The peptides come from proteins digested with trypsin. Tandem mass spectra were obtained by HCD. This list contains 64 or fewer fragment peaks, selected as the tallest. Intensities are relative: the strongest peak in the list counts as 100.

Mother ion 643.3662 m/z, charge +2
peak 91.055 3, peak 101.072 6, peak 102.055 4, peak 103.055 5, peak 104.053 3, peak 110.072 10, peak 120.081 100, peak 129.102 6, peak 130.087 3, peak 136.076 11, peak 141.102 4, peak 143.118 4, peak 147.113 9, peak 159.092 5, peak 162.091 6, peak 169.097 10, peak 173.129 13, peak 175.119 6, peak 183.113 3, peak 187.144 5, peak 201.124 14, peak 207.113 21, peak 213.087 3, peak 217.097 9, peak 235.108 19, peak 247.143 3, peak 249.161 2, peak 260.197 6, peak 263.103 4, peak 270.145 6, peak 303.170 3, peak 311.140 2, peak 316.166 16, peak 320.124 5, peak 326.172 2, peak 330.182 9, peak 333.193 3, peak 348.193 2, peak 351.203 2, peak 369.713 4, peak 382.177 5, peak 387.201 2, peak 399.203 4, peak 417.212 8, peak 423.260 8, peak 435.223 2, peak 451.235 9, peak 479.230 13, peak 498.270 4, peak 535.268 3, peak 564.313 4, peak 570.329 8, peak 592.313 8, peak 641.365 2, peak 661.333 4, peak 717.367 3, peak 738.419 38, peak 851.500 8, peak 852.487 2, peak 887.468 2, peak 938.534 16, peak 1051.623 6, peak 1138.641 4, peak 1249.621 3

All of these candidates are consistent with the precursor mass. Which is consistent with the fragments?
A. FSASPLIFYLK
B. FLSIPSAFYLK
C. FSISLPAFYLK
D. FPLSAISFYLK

Result: C, FSISLPAFYLK. Matched ions (b and y): 7 for A, 8 for B, 14 for C and 5 for D.

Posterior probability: 0.99
Ions assigned: 120.08 [imm. F], 738.42 [y6], 207.11 [a2], 235.11 [b2], 316.17 [internal-PAF], 938.53 [y8], 201.12 [internal-SI], 479.23 [internal-PAFY], 173.13 [internal-SI-CO], 136.08 [imm. Y], 169.10 [internal-PA], 147.11 [y1], 330.18 [b3-H2O], 217.10 [b2-H2O], 592.31 [internal-PAFYL], 423.26 [y3], 417.21 [b4-H2O], 570.33 [y4], 851.50 [y7], 129.10 [y1-H2O], 260.20 [y2], 1051.62 [y9], 382.18 [internal-AFY], 141.10 [internal-PA-CO], 369.71 [y6++], 1138.64 [y10], 130.09 [y1-NH3], 183.11 [internal-SI-H2O], 435.22 [b4], 641.37 [y5], 311.14 [internal-FY], 348.19 [b3]